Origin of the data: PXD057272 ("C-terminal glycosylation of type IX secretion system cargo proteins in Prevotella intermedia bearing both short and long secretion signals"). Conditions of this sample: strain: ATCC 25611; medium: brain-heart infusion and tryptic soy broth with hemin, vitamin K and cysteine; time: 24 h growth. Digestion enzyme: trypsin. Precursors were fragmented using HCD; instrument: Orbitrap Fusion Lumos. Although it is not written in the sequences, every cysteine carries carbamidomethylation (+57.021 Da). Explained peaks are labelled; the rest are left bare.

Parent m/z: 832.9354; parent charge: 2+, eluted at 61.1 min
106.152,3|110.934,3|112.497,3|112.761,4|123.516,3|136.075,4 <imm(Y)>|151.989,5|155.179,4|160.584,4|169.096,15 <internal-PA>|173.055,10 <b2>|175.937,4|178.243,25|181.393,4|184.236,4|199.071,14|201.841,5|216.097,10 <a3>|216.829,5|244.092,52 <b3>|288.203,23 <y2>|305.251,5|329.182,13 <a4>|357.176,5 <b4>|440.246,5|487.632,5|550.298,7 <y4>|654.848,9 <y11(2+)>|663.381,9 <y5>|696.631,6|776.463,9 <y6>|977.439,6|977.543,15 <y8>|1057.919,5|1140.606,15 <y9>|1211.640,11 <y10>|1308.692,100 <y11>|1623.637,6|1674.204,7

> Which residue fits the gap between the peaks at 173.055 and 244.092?
A residue mass of 71.037, that of alanine (A), matches the observed gap of 71.037.

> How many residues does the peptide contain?
Length: 15 residues.

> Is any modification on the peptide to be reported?
Yes, it is modified: deamidation on N1.

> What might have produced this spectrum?
- N[+0.9840]GAIPAYSNLIFDLR (prob. 0.95)

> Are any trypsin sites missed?
The peptide contains none.

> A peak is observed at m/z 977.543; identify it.
At m/z 977.543 the ion is y8, which denotes the last 8 residues (SNLIFDLR), charge 1+.